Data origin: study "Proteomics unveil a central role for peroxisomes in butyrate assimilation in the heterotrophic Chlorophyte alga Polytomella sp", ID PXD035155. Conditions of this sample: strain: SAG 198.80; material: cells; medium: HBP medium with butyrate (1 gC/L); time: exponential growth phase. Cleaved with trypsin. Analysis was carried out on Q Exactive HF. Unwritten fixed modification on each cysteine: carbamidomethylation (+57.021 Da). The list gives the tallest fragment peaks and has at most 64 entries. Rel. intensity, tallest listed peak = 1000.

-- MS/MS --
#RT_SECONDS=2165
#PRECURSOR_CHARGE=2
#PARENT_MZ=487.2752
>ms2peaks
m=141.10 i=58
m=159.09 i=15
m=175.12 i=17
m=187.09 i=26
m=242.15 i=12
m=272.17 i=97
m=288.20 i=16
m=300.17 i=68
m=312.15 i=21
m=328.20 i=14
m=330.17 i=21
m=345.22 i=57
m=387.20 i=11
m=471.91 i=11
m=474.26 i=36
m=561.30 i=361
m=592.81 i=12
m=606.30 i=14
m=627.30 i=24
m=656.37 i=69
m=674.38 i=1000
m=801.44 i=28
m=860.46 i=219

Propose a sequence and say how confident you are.
LWLSEIGR [0.99]

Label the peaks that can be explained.
674.38 [y6]; 561.30 [y5]; 860.46 [y7]; 272.17 [a2]; 656.37 [y6-18]; 300.17 [b2]; 345.22 [y3]; 474.26 [y4]; 312.15 [int LSE-18]; 330.17 [int LSE]; 175.12 [y1]; 159.09 [imm. W]; 328.20 [y3-17]

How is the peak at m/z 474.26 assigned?
Ion: y4. m/z: 474.26. Corresponds to the last 4 residues (EIGR), charge 1+.

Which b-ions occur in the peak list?
b2.

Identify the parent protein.
Uncharacterized protein (PPAR00522_LOCUS4648, A0A7S0UPC8, Polytomella parva), residues 101 to 108.

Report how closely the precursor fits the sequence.
Calculated m/z: 487.2769; error: -3.5 ppm.